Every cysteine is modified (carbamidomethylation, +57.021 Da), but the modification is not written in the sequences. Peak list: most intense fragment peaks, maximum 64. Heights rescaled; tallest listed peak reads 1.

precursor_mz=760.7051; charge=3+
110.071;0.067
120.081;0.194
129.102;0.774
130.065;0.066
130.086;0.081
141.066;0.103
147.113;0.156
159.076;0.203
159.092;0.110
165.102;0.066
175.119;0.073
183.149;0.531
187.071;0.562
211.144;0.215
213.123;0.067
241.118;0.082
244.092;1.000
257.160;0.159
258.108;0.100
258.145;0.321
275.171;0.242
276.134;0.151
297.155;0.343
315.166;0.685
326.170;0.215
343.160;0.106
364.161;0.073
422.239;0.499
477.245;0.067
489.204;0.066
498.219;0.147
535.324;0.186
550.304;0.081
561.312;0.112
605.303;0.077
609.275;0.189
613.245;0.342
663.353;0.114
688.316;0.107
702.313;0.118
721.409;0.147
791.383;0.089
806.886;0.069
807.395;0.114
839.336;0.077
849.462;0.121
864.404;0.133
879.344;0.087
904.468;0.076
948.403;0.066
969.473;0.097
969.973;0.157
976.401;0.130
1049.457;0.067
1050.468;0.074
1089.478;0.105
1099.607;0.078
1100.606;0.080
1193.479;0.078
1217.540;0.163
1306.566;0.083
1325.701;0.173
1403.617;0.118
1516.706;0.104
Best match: GEGVPLDGDDPEHIQWIFQK
Assignment confidence: very high
Runners-up: none in contention
PTMs: none | Chemical formula: C103H150N26O33 | Theoretical neutral mass: 2279.0859 Da | Error: +3.3 ppm | Explained intensity: 76% | Source protein: NEDD8-activating enzyme E1 catalytic subunit (UBA3, Q8TBC4) | Location: 265-284 | Taxon: Homo sapiens | Stretches of unproven order: G1-E2, P5-L6, G8-D10, P11-E12, H13-I14
Fragment ions: {"110.071": "immonium H", "120.081": "immonium F", "129.102": "y1-H2O", "130.086": "y1-NH3", "147.113": "y1", "159.076": "a2", "159.092": "immonium W", "183.149": "int PL-CO", "187.071": "b2", "211.144": "int PL", "244.092": "b3", "257.160": "y2-H2O", "258.145": "y2-NH3", "275.171": "y2", "276.134": "int FQ", "315.166": "a4", "326.170": "int PLD", "343.160": "b4", "364.161": "int PEH", "422.239": "y3", "477.245": "int PEHI", "498.219": "int PLDGD", "535.324": "y4", "550.304": "y8++", "605.303": "int PEHIQ", "613.245": "int PLDGDD", "663.353": "y10++", "721.409": "y5", "791.383": "int PEHIQW", "806.886": "y13++", "807.395": "y13++ isotope", "849.462": "y6", "864.404": "y14++", "969.473": "y16++", "969.973": "y16++ isotope", "1099.607": "y8", "1100.606": "y8 isotope", "1325.701": "y10"}

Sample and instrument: In terms of species, the sample is from Homo sapiens. Sample details: clinical group: histologically normal; time: adult; material: gallbladder; extract: basic reversed-phase peptide fractionation; method: basic reversed-phase fractionation, LTQ Orbitrap Elite; fraction: 11. Peptide fragmentation: HCD.